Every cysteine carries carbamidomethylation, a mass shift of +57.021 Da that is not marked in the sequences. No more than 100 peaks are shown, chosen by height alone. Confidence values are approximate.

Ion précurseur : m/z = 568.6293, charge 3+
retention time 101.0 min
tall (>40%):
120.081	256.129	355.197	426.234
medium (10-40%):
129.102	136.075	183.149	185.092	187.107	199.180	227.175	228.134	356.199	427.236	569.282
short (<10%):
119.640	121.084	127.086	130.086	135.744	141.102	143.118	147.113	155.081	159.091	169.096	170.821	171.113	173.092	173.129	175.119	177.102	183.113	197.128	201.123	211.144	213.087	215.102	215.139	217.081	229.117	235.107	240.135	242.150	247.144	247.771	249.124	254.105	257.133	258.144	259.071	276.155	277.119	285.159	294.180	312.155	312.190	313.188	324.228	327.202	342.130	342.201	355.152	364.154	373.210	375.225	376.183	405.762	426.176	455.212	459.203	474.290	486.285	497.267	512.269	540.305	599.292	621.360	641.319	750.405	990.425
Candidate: DVPLTAEEVEFVVEK - confident, 99%
Modified residues: none
Theoretical neutral mass: 1702.8665 Da
Intensity explained: 21%
Cleavages seen: 8 of 14
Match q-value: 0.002
Interpreted peaks:
- 120.081: F immonium
- 121.084: F immonium 13C
- 129.102: y(1)-H2O
- 130.086: y(1)-NH3
- 147.113: y(1)
- 187.107: a(2)
- 215.102: b(2)
- 258.144: y(2)-H2O
- 276.155: y(2)
- 312.155: b(3)
- 375.225: y(3)
- 474.290: y(4)
- 497.267: y(13)^3
- 621.360: y(5)
- 750.405: y(6)

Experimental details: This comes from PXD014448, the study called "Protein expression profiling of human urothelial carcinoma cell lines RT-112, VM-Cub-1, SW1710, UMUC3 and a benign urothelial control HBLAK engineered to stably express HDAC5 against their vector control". The sample material stems from Homo sapiens. Experimental condition: strain: VM-CUB-1; material: cultured cells; genotype: empty vector control; health: urothelial carcinoma; medium: DMEM GlutaMAX with 10% fetal calf serum. The proteins had been digested by trypsin. Fragmentation by HCD; spectra measured on Q Exactive.